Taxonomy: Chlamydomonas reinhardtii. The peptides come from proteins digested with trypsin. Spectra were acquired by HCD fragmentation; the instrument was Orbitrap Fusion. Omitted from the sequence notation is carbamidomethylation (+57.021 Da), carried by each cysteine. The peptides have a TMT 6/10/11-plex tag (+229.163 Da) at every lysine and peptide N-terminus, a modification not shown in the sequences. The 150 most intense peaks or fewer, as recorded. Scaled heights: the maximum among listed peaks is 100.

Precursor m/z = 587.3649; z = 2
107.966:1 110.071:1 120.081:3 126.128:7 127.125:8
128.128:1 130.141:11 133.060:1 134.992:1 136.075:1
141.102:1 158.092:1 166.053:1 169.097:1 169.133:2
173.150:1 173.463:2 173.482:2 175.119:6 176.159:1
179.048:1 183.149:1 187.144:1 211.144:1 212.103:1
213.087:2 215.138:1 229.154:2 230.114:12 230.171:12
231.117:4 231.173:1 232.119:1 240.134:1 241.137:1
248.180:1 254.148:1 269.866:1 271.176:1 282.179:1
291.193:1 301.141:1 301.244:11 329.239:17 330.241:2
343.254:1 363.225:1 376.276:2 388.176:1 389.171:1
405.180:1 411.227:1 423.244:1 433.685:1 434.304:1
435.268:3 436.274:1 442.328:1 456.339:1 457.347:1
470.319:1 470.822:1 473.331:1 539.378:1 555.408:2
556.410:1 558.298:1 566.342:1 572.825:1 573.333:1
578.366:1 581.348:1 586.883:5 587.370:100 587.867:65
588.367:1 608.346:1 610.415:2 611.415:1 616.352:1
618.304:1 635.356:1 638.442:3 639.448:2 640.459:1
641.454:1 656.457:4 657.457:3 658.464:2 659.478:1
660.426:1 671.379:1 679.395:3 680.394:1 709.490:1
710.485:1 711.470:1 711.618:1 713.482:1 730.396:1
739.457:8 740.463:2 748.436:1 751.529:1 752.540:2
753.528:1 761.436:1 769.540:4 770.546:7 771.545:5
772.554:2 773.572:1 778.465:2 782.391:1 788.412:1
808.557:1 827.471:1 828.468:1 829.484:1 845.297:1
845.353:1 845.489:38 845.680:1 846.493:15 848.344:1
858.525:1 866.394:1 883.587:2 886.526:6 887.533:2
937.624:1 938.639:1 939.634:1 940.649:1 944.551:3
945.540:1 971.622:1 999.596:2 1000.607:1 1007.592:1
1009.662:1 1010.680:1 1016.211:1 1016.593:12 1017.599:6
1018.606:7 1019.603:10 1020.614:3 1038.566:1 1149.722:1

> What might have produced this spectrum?
VPLAEFLR (confident)

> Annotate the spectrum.
120.08 imm F; 126.13 reporter ion; 127.13 reporter ion; 128.13 reporter ion; 130.14 reporter ion; 158.09 y1-17; 175.12 y1; 183.15 int. PL-28; 211.14 int. PL; 230.17 cleaved tag; 231.17 cleaved tag M+1; 271.18 y2-17; 282.18 int. PLA; 301.24 a1; 329.24 b1; 330.24 b1 M+1; 411.23 int. PLAE; 423.24 y7^2; 435.27 y3; 436.27 y3 M+1; 539.38 b3; 610.42 b4; 611.42 b4 M+1; 635.36 y5; 671.38 int. PLAEFL; 739.46 b5; 740.46 b5 M+1; 748.44 y6; 827.47 y7-18; 828.47 y7-17; 845.49 y7; 846.49 y7 M+1; 858.53 a6; 886.53 b6; 887.53 b6 M+1

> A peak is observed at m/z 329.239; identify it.
What appears at m/z 329.239 is b1, namely the first residue (V), charge 1+.